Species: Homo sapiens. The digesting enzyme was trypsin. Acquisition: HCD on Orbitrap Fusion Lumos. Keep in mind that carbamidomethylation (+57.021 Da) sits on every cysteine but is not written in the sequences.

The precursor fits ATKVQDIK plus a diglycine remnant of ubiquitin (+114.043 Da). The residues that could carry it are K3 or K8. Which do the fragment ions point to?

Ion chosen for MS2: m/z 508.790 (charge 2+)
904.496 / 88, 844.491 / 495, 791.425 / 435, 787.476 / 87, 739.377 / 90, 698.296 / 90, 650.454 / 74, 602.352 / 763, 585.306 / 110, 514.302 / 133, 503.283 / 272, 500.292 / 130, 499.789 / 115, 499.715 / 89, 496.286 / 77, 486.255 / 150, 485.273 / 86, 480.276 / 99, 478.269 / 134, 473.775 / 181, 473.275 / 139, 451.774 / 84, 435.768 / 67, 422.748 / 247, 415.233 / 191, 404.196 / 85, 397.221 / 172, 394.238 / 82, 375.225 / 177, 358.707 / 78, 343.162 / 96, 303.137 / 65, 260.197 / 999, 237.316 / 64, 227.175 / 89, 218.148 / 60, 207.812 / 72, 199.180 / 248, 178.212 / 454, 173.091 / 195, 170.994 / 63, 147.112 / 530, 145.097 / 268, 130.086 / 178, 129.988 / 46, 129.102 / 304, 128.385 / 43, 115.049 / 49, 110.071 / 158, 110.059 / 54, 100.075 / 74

Modified at K3: ATK(+114.04)VQDIK. The ions y1 at 147.112, y2 at 260.197 and y5 at 602.352 fit K3 and not K8.

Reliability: 99%
Peaks accounted for: 147.112: y1; 260.197: y2; 375.225: y3; 503.283: y4; 602.352: y5; 844.491: y6; 422.748: y6^2+; 473.275: y7^2+; 173.091: b2; 415.233: b3; 514.302: b4; 129.102: y1-H2O; 130.086: y1-NH3; 485.273: y4-H2O; 486.255: y4-NH3; 397.221: b3-H2O; 496.286: b4-H2O; 739.377: b6-H2O; 145.097: a2; 499.789: precursor-H2O^2+; 343.162: internal-VQD; 500.292: precursor-H2O^2+ isotope